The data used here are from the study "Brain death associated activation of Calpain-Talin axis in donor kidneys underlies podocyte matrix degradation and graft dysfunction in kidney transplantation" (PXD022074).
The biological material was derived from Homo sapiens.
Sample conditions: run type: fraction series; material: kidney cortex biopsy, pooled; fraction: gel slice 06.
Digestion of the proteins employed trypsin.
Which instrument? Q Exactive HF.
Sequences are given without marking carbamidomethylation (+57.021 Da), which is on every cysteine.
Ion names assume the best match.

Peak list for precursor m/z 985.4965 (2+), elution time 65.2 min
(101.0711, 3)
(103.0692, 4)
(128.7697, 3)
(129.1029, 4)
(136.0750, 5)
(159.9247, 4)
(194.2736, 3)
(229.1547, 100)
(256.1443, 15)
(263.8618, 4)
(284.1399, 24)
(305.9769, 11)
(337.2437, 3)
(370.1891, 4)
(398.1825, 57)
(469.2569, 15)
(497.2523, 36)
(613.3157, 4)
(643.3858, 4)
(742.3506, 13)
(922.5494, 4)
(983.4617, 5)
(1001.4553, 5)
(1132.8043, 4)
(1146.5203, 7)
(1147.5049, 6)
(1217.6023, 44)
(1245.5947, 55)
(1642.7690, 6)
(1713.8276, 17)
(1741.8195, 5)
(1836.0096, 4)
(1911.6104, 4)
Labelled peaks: 229.1547 [y2], 613.3157 [b5], 742.3506 [b6], 983.4617 [b9], 1146.5203 [b10], 1245.5947 [b11], 1642.7690 [b14], 1741.8195 [b15], 1217.6023 [a11], 256.1443 [int PW-CO], 284.1399 [int PW], 398.1825 [int PWN], 497.2523 [int VPWN], 136.0750 [immonium Y]
Possible sequences:
- MIPRDEPGSYVPWNVPI (confidence 0.90)
Elemental formula: C91H136N22O25S | Theoretical neutral mass: 1968.9768 Da | Mass error: +0.9 ppm | Share of listed intensity explained: 78% | Measured neutral mass: 1968.978 Da | Order not shown by the fragments: M1-D5, P7-S9, P12-N14, P16-I17